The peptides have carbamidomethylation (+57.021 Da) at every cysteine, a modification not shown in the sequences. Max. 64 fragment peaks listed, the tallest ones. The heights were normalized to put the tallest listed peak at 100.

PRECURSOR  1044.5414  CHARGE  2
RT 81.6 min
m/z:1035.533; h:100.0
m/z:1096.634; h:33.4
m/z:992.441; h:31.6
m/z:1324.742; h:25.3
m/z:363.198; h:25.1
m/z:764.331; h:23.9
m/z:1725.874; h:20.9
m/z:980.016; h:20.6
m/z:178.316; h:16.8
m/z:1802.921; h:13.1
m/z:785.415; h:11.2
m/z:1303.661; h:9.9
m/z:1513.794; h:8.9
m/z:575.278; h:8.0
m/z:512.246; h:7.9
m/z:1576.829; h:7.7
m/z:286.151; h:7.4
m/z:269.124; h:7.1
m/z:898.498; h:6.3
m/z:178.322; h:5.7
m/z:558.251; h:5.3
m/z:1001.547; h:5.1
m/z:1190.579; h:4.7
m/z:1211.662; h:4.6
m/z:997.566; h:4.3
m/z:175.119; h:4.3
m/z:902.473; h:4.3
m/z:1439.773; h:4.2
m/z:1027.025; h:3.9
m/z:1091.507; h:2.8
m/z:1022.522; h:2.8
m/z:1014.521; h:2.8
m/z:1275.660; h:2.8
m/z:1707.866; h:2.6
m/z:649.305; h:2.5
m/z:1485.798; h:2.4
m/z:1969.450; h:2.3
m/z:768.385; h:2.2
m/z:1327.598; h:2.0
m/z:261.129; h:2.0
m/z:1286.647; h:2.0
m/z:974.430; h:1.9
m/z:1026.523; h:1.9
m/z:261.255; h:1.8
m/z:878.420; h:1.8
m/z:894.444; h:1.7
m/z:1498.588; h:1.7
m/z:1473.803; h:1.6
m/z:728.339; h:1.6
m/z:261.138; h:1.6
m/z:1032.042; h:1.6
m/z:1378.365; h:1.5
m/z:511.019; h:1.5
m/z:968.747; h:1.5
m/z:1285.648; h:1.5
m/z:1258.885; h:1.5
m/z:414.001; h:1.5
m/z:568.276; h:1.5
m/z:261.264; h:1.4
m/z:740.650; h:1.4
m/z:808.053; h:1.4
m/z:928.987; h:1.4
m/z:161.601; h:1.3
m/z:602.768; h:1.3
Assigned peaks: 1035.533: parent-H2O²⁺, 1096.634: y10, 992.441: b8, 1324.742: y12, 363.198: y3, 764.331: b6, 1725.874: b15, 980.016: y17²⁺, 1802.921: y16, 785.415: y7, 1303.661: b11, 1513.794: b13, 575.278: y5, 512.246: b4, 1576.829: y14, 286.151: b2, 269.124: b2-NH3, 898.498: y8, 558.251: y5-NH3, 1190.579: b10, 1211.662: y11, 997.566: y9, 175.119: y1, 1439.773: y13, 1091.507: b9, 1275.660: a11, 1707.866: b15-H2O, 649.305: b5, 1485.798: a13, 768.385: y7-NH3, 1286.647: b11-H2O iso1, 974.430: b8-H2O, 1285.648: b11-H2O
Top candidate: ERPEHDIDVVIPIPDTSR (99%)
Calculated monoisotopic mass: 2087.0647 Da
Error: +1.7 ppm
Share of listed intensity explained: 84%
Bond coverage: 13 of 17
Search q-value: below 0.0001

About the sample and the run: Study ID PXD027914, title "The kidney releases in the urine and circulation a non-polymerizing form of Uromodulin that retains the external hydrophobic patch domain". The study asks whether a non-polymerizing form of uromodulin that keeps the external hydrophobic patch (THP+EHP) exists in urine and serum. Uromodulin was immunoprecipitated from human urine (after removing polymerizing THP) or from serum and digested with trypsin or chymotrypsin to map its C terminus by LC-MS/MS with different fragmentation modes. Recorded for this sample: organism: Homo sapiens; method: Orbitrap Fusion Lumos, trypsin digest, EThcD. Protein digestion was performed with trypsin. Fragment ions were generated by HCD.